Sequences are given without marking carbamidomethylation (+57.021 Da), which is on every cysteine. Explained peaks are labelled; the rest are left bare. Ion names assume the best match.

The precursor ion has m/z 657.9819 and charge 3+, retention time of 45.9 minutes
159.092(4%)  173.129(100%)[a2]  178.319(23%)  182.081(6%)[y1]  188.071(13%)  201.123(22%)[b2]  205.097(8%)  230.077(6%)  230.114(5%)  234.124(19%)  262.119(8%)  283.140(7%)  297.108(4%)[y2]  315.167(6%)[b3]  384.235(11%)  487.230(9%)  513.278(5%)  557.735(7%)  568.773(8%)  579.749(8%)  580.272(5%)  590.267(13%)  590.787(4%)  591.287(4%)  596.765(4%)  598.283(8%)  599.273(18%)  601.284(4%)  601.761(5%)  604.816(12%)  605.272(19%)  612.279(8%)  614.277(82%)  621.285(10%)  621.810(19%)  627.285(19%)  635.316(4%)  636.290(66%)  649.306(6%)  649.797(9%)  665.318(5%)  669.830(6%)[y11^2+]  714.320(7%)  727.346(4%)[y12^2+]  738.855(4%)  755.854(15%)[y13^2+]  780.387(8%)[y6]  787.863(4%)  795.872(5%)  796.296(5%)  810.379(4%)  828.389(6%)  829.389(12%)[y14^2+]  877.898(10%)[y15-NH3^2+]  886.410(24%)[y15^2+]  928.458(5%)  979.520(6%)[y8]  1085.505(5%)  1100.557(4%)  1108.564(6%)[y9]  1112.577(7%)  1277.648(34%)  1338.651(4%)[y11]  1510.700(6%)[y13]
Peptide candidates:
* TVNFGDTEEAKKQINDY	firm
Chemical formula: C85H130N22O32 | Backbone bonds with an ion: 10 of 16 | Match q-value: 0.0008 | Protein match: Alpha-1-antitrypsin (SERPINA1, P01009) | Protein's organism: Homo sapiens

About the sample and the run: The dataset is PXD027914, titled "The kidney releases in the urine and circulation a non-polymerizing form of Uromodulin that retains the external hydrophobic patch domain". Sample species: Homo sapiens. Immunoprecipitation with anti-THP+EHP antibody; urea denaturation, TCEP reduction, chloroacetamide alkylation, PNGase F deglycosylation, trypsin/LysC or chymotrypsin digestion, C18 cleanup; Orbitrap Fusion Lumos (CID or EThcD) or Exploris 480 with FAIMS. The sample: method: Orbitrap Fusion Lumos, chymotrypsin digest, EThcD. Protein cleavage by chymotrypsin. Method used for fragmentation: HCD.